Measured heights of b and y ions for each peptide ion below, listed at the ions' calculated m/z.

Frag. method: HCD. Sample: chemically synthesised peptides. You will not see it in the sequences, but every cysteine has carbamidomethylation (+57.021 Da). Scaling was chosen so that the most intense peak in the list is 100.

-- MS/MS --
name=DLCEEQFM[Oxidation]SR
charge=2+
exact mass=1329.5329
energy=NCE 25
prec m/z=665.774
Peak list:
m/z 175.1190 (I=4) y1;
m/z 229.1183 (I=19) b2;
m/z 262.1510 (I=16) y2;
m/z 389.1489 (I=28) b3;
m/z 409.1864 (I=18) y3;
m/z 518.1915 (I=10) b4;
m/z 551.7183 (I=100) y8 2+;
m/z 556.2548 (I=35) y4;
m/z 608.2603 (I=4) y9 2+;
m/z 647.2341 (I=8) b5;
m/z 684.3134 (I=34) y5;
m/z 775.2927 (I=4) b6;
m/z 813.3560 (I=45) y6;
m/z 922.3611 (I=4) b7;
m/z 942.3986 (I=48) y7;
m/z 1069.3965 (I=2) b8;
m/z 1102.4292 (I=29) y8

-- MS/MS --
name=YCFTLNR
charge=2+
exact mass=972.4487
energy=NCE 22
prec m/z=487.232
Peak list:
m/z 175.1190 (I=2) y1;
m/z 289.1619 (I=4) y2;
m/z 324.1013 (I=50) b2;
m/z 402.2459 (I=6) y3;
m/z 405.7000 (I=15) y6 2+;
m/z 471.1697 (I=4) b3;
m/z 503.2936 (I=22) y4;
m/z 572.2173 (I=2) b4;
m/z 650.3621 (I=100) y5;
m/z 810.3927 (I=15) y6

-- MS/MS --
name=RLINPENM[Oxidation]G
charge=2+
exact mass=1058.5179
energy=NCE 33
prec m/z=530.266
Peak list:
m/z 223.0747 (I=20) y2;
m/z 270.1924 (I=6) b2;
m/z 297.6897 (I=3) b5 2+;
m/z 337.1176 (I=13) y3;
m/z 362.2110 (I=6) b6 2+;
m/z 383.2765 (I=23) b3;
m/z 492.7502 (I=7) b8 2+;
m/z 497.3195 (I=100) b4;
m/z 563.2130 (I=17) y5;
m/z 594.3722 (I=4) b5;
m/z 723.4148 (I=58) b6;
m/z 837.4577 (I=54) b7

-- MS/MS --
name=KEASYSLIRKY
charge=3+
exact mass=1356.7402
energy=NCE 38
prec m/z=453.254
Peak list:
m/z 182.0812 (I=28) y1;
m/z 258.1448 (I=6) b2;
m/z 290.1843 (I=8) y4 2+;
m/z 310.1761 (I=24) y2;
m/z 390.2423 (I=6) y6 2+;
m/z 416.2140 (I=18) b4;
m/z 446.7424 (I=8) b8 2+;
m/z 466.2773 (I=26) y3;
m/z 471.7740 (I=6) y7 2+;
m/z 579.2773 (I=8) b5;
m/z 579.3613 (I=86) y4;
m/z 666.3093 (I=6) b6;
m/z 692.4454 (I=44) y5;
m/z 779.4774 (I=100) y6;
m/z 942.5407 (I=16) y7;
m/z 1029.5728 (I=20) y8

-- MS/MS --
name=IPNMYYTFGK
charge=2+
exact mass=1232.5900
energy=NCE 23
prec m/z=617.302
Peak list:
m/z 204.1343 (I=1) y2;
m/z 211.1441 (I=4) b2;
m/z 452.2504 (I=2) y4;
m/z 456.2275 (I=2) b4;
m/z 512.2338 (I=2) y8 2+;
m/z 560.7603 (I=100) y9 2+;
m/z 615.3137 (I=4) y5;
m/z 778.3770 (I=6) y6;
m/z 909.4175 (I=5) y7;
m/z 1023.4604 (I=16) y8;
m/z 1120.5132 (I=11) y9

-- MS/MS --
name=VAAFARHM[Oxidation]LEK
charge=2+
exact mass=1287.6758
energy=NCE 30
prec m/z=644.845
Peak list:
m/z 147.1128 (I=75) y1;
m/z 171.1128 (I=78) b2;
m/z 242.1499 (I=44) b3;
m/z 276.1554 (I=47) y2;
m/z 389.2395 (I=36) y3;
m/z 450.7291 (I=53) b8 2+;
m/z 507.2711 (I=38) b9 2+;
m/z 524.2739 (I=13) y8 2+;
m/z 536.2748 (I=12) y4;
m/z 559.7924 (I=57) y9 2+;
m/z 571.7924 (I=100) b10 2+;
m/z 595.3110 (I=62) y10 2+;
m/z 616.3566 (I=18) b6;
m/z 753.4155 (I=18) b7;
m/z 900.4720 (I=47) y7;
m/z 1118.5775 (I=29) y9;
m/z 1142.5775 (I=17) b10

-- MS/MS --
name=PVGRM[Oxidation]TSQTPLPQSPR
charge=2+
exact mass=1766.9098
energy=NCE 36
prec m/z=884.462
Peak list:
m/z 175.1190 (I=22) y1;
m/z 197.1284 (I=26) b2;
m/z 272.1717 (I=44) y2;
m/z 359.2037 (I=22) y3;
m/z 410.2510 (I=30) b4;
m/z 584.3151 (I=85) y5;
m/z 794.4519 (I=100) y7;
m/z 895.4996 (I=26) y8;
m/z 1023.5582 (I=22) y9;
m/z 1110.5902 (I=63) y10;
m/z 1184.6093 (I=22) b11;
m/z 1211.6378 (I=22) y11

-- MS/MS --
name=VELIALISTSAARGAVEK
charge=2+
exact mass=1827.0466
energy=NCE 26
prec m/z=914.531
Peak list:
m/z 147.1128 (I=17) y1;
m/z 229.1183 (I=19) b2;
m/z 276.1554 (I=22) y2;
m/z 342.2024 (I=48) b3;
m/z 375.2238 (I=13) y3;
m/z 455.2864 (I=20) b4;
m/z 503.2824 (I=14) y5;
m/z 526.3235 (I=41) b5;
m/z 639.4076 (I=64) b6;
m/z 651.8724 (I=15) y13 2+;
m/z 659.3835 (I=6) y6;
m/z 687.3910 (I=13) y14 2+;
m/z 691.9037 (I=5) b14 2+;
m/z 730.4206 (I=16) y7;
m/z 743.9330 (I=13) y15 2+;
m/z 752.4916 (I=23) b7;
m/z 800.4750 (I=34) y16 2+;
m/z 801.4577 (I=24) y8;
m/z 839.5237 (I=6) b8;
m/z 888.4897 (I=23) y9;
m/z 989.5374 (I=32) y10;
m/z 1076.5695 (I=100) y11;
m/z 1189.6536 (I=55) y12;
m/z 1302.7375 (I=31) y13;
m/z 1325.7787 (I=5) b13;
m/z 1373.7747 (I=33) y14

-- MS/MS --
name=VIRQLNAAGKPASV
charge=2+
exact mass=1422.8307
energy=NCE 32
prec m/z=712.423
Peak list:
m/z 205.1183 (I=9) y2;
m/z 213.1598 (I=1) b2;
m/z 276.1554 (I=4) y3;
m/z 369.2609 (I=5) b3;
m/z 373.2082 (I=71) y4;
m/z 398.2454 (I=2) b7 2+;
m/z 497.3195 (I=2) b4;
m/z 501.3031 (I=4) y5;
m/z 526.3222 (I=3) b10 2+;
m/z 558.3246 (I=5) y6;
m/z 574.8486 (I=20) b11 2+;
m/z 606.3464 (I=3) y12 2+;
m/z 610.3671 (I=13) b12 2+;
m/z 629.3617 (I=3) y7;
m/z 653.8831 (I=6) b13 2+;
m/z 662.8884 (I=11) y13 2+;
m/z 700.3988 (I=2) y8;
m/z 724.4464 (I=8) b6;
m/z 795.4835 (I=11) b7;
m/z 814.4418 (I=2) y9;
m/z 866.5207 (I=27) b8;
m/z 923.5421 (I=27) b9;
m/z 1051.6371 (I=100) b10;
m/z 1055.5844 (I=1) y11;
m/z 1211.6855 (I=1) y12

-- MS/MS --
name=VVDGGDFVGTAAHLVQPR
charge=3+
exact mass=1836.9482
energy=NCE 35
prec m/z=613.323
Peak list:
m/z 175.1190 (I=22) y1;
m/z 199.1441 (I=42) b2;
m/z 272.1717 (I=36) y2;
m/z 314.1711 (I=8) b3;
m/z 375.2245 (I=12) y6 2+;
m/z 400.2303 (I=29) y3;
m/z 410.7430 (I=4) y7 2+;
m/z 446.2616 (I=5) y8 2+;
m/z 496.7854 (I=7) y9 2+;
m/z 499.2987 (I=32) y4;
m/z 525.2961 (I=30) y10 2+;
m/z 574.8304 (I=21) y11 2+;
m/z 612.3828 (I=33) y5;
m/z 648.3646 (I=15) y12 2+;
m/z 705.8781 (I=4) y13 2+;
m/z 734.3888 (I=5) y14 2+;
m/z 749.4417 (I=42) y6;
m/z 762.8995 (I=14) y15 2+;
m/z 869.9472 (I=3) y17 2+;
m/z 891.5159 (I=27) y8;
m/z 992.5636 (I=17) y9;
m/z 1049.5851 (I=100) y10;
m/z 1148.6534 (I=24) y11;
m/z 1295.7219 (I=4) y12

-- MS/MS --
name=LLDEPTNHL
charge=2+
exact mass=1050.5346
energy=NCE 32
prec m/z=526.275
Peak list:
m/z 132.1019 (I=3) y1;
m/z 227.1754 (I=32) b2;
m/z 269.1608 (I=30) y2;
m/z 291.1557 (I=5) y5 2+;
m/z 342.2024 (I=22) b3;
m/z 383.2037 (I=15) y3;
m/z 469.7325 (I=1) y8 2+;
m/z 471.2449 (I=3) b4;
m/z 484.2514 (I=8) y4;
m/z 581.3042 (I=100) y5;
m/z 710.3468 (I=18) y6;
m/z 825.3737 (I=91) y7;
m/z 920.4472 (I=4) b8;
m/z 938.4578 (I=20) y8

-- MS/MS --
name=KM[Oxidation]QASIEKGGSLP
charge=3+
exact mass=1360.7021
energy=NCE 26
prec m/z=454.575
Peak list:
m/z 116.0706 (I=100) y1;
m/z 229.1547 (I=2) y2;
m/z 276.1376 (I=2) b2;
m/z 400.7292 (I=6) y8 2+;
m/z 404.1962 (I=3) b3;
m/z 466.7471 (I=1) b8 2+;
m/z 475.2333 (I=6) b4;
m/z 523.7686 (I=5) b10 2+;
m/z 562.2654 (I=7) b5;
m/z 567.2846 (I=15) b11 2+;
m/z 623.8267 (I=21) b12 2+;
m/z 675.3494 (I=11) b6;
m/z 687.3672 (I=3) y7;
m/z 800.4512 (I=2) y8;
m/z 804.3920 (I=12) b7;
m/z 932.4870 (I=2) b8

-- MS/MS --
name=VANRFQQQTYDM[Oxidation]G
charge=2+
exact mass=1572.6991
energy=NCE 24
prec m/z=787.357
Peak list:
m/z 171.1128 (I=5) b2;
m/z 223.0747 (I=68) y2;
m/z 285.1557 (I=2) b3;
m/z 338.1017 (I=100) y3;
m/z 441.2568 (I=16) b4;
m/z 486.7541 (I=5) b8 2+;
m/z 501.1650 (I=40) y4;
m/z 537.2780 (I=21) b9 2+;
m/z 588.3253 (I=15) b5;
m/z 602.2126 (I=37) y5;
m/z 676.3231 (I=46) b11 2+;
m/z 702.3041 (I=4) y11 2+;
m/z 716.3839 (I=58) b6;
m/z 730.2712 (I=20) y6;
m/z 737.8226 (I=7) y12 2+;
m/z 749.8408 (I=28) b12 2+;
m/z 844.4424 (I=51) b7;
m/z 858.3298 (I=15) y7;
m/z 972.5010 (I=72) b8;
m/z 986.3884 (I=5) y8;
m/z 1073.5487 (I=63) b9;
m/z 1133.4568 (I=4) y9;
m/z 1236.6119 (I=81) b10;
m/z 1351.6389 (I=49) b11;
m/z 1403.6008 (I=3) y11

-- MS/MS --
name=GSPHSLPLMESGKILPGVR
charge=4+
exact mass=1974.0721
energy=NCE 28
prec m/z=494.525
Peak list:
m/z 145.0608 (I=2) b2;
m/z 175.1190 (I=11) y1;
m/z 214.6344 (I=29) y4 2+;
m/z 331.2088 (I=14) y3;
m/z 338.6743 (I=31) b7 2+;
m/z 379.1725 (I=3) b4;
m/z 395.2163 (I=6) b8 2+;
m/z 420.2767 (I=4) y8 2+;
m/z 428.2616 (I=100) y4;
m/z 460.7366 (I=2) b9 2+;
m/z 463.7927 (I=40) y9 2+;
m/z 466.2045 (I=3) b5;
m/z 466.2709 (I=15) y13 3+;
m/z 528.3140 (I=55) y10 2+;
m/z 541.3456 (I=30) y5;
m/z 579.2885 (I=27) b6;
m/z 593.8343 (I=93) y11 2+;
m/z 611.0135 (I=16) y17 3+;
m/z 650.3763 (I=20) y12 2+;
m/z 654.4297 (I=27) y6;
m/z 661.3321 (I=10) b13 2+;
m/z 698.9027 (I=22) y13 2+;
m/z 717.8741 (I=25) b14 2+;
m/z 789.4254 (I=33) b8;
m/z 798.9608 (I=9) y15 2+;
m/z 920.4658 (I=8) b9;
m/z 926.5782 (I=3) y9;
m/z 1055.6207 (I=3) y10;
m/z 1193.5619 (I=3) b12